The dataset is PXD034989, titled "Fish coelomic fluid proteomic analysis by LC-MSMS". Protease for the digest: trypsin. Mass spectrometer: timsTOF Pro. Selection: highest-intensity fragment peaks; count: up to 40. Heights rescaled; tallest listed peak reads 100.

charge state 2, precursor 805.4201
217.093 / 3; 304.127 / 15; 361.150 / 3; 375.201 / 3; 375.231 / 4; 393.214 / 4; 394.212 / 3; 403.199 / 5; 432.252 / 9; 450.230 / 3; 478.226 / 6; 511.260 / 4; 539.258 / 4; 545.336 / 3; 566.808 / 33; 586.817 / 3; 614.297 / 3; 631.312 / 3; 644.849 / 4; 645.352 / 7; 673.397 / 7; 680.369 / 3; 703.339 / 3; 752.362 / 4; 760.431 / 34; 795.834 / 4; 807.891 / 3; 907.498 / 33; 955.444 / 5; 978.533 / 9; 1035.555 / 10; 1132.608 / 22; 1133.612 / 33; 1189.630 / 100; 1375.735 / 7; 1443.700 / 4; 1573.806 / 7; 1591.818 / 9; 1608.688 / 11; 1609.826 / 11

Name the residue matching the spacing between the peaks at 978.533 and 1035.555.
A difference of 57.022 is observed; it matches glycine (G), residue mass 57.021.

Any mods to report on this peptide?
None.

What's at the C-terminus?
It is arginine (R).

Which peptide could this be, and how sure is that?
FSSVGPGAFSQLGSLR
Estimated confidence: 0.99

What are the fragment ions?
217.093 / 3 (b2-18); 304.127 / 15 (b3-18); 361.150 / 3 (?); 375.201 / 3 (?); 375.231 / 4 (y3); 393.214 / 4 (?); 394.212 / 3 (?); 403.199 / 5 (b4-18); 432.252 / 9 (y4); 450.230 / 3 (a5); 478.226 / 6 (b5); 511.260 / 4 (?); 539.258 / 4 (?); 545.336 / 3 (y5); 566.808 / 33 (y11(2+)); 586.817 / 3 (?); 614.297 / 3 (b7-18); 631.312 / 3 (?); 644.849 / 4 (y13(2+)); 645.352 / 7 (?); 673.397 / 7 (y6); 680.369 / 3 (?); 703.339 / 3 (b8); 752.362 / 4 (?); 760.431 / 34 (y7); 795.834 / 4 (?); 807.891 / 3 (?); 907.498 / 33 (y8); 955.444 / 5 (?); 978.533 / 9 (y9); 1035.555 / 10 (y10); 1132.608 / 22 (y11); 1133.612 / 33 (?); 1189.630 / 100 (y12); 1375.735 / 7 (y14); 1443.700 / 4 (?); 1573.806 / 7 (?); 1591.818 / 9 (?); 1608.688 / 11 (?); 1609.826 / 11 (precursor)

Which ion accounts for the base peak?
The peak at m/z 1189.630 is the ion y12, which here means the last 12 residues (GPGAFSQLGSLR), charge 1+.

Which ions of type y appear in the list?
y3, y4, y5, y6, y7, y8, y9, y10, y11, y12, y13 and y14.